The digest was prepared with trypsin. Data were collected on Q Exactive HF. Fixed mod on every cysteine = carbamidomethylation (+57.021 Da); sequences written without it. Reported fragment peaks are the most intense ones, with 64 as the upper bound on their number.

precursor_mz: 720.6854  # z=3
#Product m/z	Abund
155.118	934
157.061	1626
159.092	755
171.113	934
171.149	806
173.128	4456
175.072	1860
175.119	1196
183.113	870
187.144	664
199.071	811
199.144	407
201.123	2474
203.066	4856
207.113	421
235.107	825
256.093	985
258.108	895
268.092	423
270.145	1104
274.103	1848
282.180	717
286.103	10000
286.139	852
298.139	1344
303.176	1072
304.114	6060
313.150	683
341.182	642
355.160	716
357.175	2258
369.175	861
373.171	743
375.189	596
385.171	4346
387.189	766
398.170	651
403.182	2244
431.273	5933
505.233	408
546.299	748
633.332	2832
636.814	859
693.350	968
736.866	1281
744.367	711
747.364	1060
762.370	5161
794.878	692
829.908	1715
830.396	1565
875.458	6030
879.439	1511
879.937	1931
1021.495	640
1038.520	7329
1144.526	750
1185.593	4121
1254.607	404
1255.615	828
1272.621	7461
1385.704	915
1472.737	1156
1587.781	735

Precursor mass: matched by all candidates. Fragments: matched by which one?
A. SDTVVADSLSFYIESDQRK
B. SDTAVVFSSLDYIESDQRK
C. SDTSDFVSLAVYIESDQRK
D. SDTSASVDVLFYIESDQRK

It's A: SDTVVADSLSFYIESDQRK.

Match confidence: very high
Fragment matches: 431.27 y3, 546.30 y4, 633.33 y5, 762.37 y6, 875.46 y7, 1038.52 y8, 1185.59 y9, 1272.62 y10, 636.81 y10++, 1385.70 y11, 693.35 y11++, 1472.74 y12, 736.87 y12++, 829.91 y14++, 879.44 y15++, 203.07 b2, 304.11 b3, 403.18 b4, 744.37 y6-H2O, 1021.50 y8-NH3, 1254.61 y10-H2O, 286.10 b3-H2O, 385.17 b4-H2O, 175.07 a2, 375.19 a4, 171.11 int. VA, 171.15 int. VV-CO, 173.13 int. TV-CO, 183.11 int. TV-H2O, 199.14 int. VV, 201.12 int. TV, 207.11 int. SF-CO, 235.11 int. SF, 256.09 int. ADS-H2O, 274.10 int. ADS, 286.14 int. VAD, 373.17 int. VADS, 387.19 int. ADSL, 398.17 int. SFY, 879.94 y15++ M+1